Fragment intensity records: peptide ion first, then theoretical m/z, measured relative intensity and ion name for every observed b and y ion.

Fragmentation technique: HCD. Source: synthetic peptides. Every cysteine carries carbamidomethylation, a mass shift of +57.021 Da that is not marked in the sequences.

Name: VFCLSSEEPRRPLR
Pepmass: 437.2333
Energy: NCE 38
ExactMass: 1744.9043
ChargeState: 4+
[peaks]
175.119; 51 y1
247.144; 7 b2
265.508; 14 y6^3
271.182; 4 y4^2
288.203; 4 y2
308.523; 3 y7^3
380.548; 3 y9^3
385.256; 24 y3
397.759; 50 y6^2
407.175; 4 b3
409.558; 23 y10^3
447.253; 10 y11^3
462.280; 12 y7^2
500.596; 10 y12^3
526.802; 9 y8^2
541.357; 3 y4
570.318; 21 y9^2
613.834; 100 y10^2
670.376; 36 y11^2
750.391; 18 y12^2

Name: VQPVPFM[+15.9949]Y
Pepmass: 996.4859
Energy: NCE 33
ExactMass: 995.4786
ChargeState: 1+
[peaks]
228.134; 37 b2
325.187; 12 b3
329.117; 44 y2
424.255; 2 b4
476.185; 15 y3
573.238; 100 y4
672.306; 3 y5
769.359; 12 y6

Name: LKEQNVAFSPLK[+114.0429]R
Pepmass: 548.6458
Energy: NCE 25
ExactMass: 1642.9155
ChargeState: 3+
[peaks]
175.119; 3 y1
242.186; 4 b2
307.169; 2 b5^2
314.200; 60 y4^2
356.703; 17 b6^2
357.716; 28 y5^2
371.229; 2 b3
392.222; 12 b7^2
417.257; 5 y2
431.251; 16 y6^2
465.756; 5 b8^2
466.769; 3 y7^2
499.287; 2 b4
509.272; 9 b9^2
530.341; 9 y3
613.330; 11 b5
614.340; 3 b11^2
627.394; 100 y4
701.875; 4 y11^2
712.399; 17 b6
714.426; 48 y5
765.923; 5 y12^2
783.436; 37 b7
861.494; 56 y6
930.504; 17 b8
932.531; 19 y7
1017.536; 13 b9

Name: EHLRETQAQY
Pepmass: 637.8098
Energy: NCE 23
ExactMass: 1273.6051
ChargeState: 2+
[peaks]
182.081; 3 y1
267.109; 8 b2
310.140; 13 y2
380.193; 4 b3
381.177; 8 y3
447.725; 4 b7^2
483.244; 13 b8^2
509.235; 2 y4
536.294; 2 b4
547.273; 100 b9^2
573.289; 4 y9^2
665.337; 2 b5
766.384; 3 b6
894.443; 8 b7
895.427; 4 y7
965.480; 13 b8
1008.511; 4 y8
1093.538; 2 b9

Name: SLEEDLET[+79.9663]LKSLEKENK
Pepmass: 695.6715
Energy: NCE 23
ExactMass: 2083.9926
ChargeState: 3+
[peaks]
147.113; 3 y1
201.123; 37 b2
261.156; 4 y2
330.166; 10 b3
459.209; 4 b4
488.277; 2 y8^2
574.235; 2 b5
635.326; 2 y10^2
699.847; 4 y11^2
756.389; 8 y12^2
813.903; 15 y13^2
847.452; 2 y7
878.424; 31 y14^2
942.946; 100 y15^2
999.488; 3 y16^2

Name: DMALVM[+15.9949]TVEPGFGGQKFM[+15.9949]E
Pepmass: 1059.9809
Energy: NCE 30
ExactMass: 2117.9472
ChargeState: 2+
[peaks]
148.060; 2 y1
247.075; 6 b2
295.096; 13 y2
318.112; 26 b3
431.196; 13 b4
442.164; 5 y3
530.264; 9 b5
557.255; 3 y10^2
570.259; 14 y4
677.300; 14 b6
755.339; 8 y6
778.347; 10 b7
812.361; 19 y7
877.416; 5 b8
959.429; 5 y8
1006.458; 3 b9
1016.451; 6 y9
1113.503; 100 y10
1160.533; 6 b11
1242.546; 20 y11
1341.614; 9 y12
1442.662; 9 y13

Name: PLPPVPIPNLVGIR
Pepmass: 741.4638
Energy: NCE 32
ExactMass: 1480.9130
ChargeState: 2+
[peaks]
175.119; 1 y1
211.144; 6 b2
384.740; 1 y7^2
489.808; 3 y9^2
504.318; 2 b5
539.343; 1 y10^2
587.869; 1 y11^2
636.395; 100 y12^2
768.473; 7 y7
978.609; 23 y9
1077.678; 2 y10
1174.731; 8 y11
1271.783; 3 y12

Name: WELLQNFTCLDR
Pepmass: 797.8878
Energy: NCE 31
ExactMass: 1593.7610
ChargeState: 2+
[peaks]
175.119; 32 y1
290.146; 8 y2
316.129; 100 b2
403.230; 6 y3
429.213; 50 b3
542.297; 10 b4
563.261; 14 y4
583.785; 2 y9^2
640.327; 4 y10^2
664.308; 32 y5
670.356; 4 b5
784.399; 3 b6
811.377; 29 y6
925.420; 66 y7
931.467; 3 b7
1053.478; 91 y8
1166.562; 58 y9
1279.646; 57 y10
1408.689; 16 y11

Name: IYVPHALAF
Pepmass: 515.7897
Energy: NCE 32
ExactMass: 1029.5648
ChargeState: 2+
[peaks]
166.086; 77 y1
237.123; 19 y2
277.155; 92 b2
305.671; 3 b5^2
341.190; 9 b6^2
376.223; 4 b3
433.250; 3 b8^2
558.303; 31 y5
610.335; 3 b5
655.356; 100 y6
681.372; 28 b6
754.425; 60 y7
794.456; 10 b7
865.493; 7 b8
917.488; 24 y8

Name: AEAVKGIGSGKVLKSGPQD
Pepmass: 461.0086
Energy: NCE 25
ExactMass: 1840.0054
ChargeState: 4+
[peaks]
134.045; 7 y1
201.087; 28 b2
272.124; 3 b3
359.156; 1 y3
490.947; 9 y15^3
503.210; 1 y5
523.970; 6 y16^3
547.649; 100 y17^3
556.309; 1 b6
558.306; 2 y11^2
569.997; 2 b18^3
586.817; 12 y12^2
590.663; 27 y18^3
605.861; 1 b13^2
631.305; 3 y6
669.393; 2 b7
671.870; 11 y14^2
735.917; 8 y15^2
744.389; 6 y7
843.457; 4 y8

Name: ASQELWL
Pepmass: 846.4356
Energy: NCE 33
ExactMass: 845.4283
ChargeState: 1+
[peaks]
159.076; 7 b2
287.135; 25 b3
318.181; 16 y2
416.178; 100 b4
529.262; 36 b5
715.341; 21 b6